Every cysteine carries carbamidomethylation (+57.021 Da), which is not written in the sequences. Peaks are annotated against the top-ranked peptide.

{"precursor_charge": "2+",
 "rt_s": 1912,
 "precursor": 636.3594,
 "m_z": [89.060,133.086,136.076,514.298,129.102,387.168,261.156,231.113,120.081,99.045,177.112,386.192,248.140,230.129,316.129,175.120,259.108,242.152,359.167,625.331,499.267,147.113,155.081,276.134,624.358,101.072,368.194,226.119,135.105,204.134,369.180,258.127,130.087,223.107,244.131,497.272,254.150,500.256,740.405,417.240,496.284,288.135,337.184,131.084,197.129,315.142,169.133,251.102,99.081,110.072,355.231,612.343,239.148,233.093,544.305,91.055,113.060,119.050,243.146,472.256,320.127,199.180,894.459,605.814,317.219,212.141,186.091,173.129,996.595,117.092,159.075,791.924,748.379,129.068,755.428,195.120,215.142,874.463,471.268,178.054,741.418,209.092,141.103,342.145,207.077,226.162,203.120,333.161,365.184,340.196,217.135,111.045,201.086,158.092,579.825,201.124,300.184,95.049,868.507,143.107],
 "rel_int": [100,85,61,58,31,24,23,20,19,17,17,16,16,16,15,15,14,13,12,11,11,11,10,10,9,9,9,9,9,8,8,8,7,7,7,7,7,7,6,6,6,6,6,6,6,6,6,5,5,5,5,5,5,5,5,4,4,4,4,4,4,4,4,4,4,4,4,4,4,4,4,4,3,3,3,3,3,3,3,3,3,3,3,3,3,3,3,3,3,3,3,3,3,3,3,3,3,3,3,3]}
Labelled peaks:
147.11,y1 +K
261.16,y2 +N
417.24,y4 +GV
514.30,y5 +P
755.43,y7 +LQ
996.60,y10 +GAL
276.13,b2 +QF
333.16,b3 +G
129.10,y1-H2O
130.09,y1-NH3
243.15,y2-H2O
244.13,y2-NH3
497.27,y5-NH3
625.33,y6-NH3
258.13,b2-H2O
259.11,b2-NH3
315.14,b3-H2O
316.13,b3-NH3
387.17,b4-NH3
499.27,b5-H2O
500.26,b5-NH3
612.34,b6-H2O
740.41,b7-H2O
101.07,a1
248.14,a2
242.15,int. GAL
254.15,int. PGV
355.23,int. LLQ
368.19,int. PGVN
120.08,imm(F)
Sequence: QFGALLQPGVNK (99%)
PTMs: none; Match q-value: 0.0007; Protein's organism: Mus musculus; Neutral mass: 1270.704 Da; Stretches of unproven order: Q1-F2, A4-L5, L6-Q7, G9-V10

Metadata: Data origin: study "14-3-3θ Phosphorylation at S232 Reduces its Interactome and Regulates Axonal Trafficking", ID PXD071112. Derived from Mus musculus. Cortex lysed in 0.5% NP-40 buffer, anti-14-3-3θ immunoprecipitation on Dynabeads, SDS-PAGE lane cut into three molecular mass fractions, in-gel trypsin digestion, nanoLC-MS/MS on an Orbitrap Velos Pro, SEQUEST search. Recorded for this sample: material: cerebral cortex; genotype: 14-3-3θ S232D knock-in; sex: female; time: 3 months of age; extract: anti-14-3-3θ immunoprecipitation. Digestion was done with trypsin. Setup: LTQ Orbitrap Velos, HCD.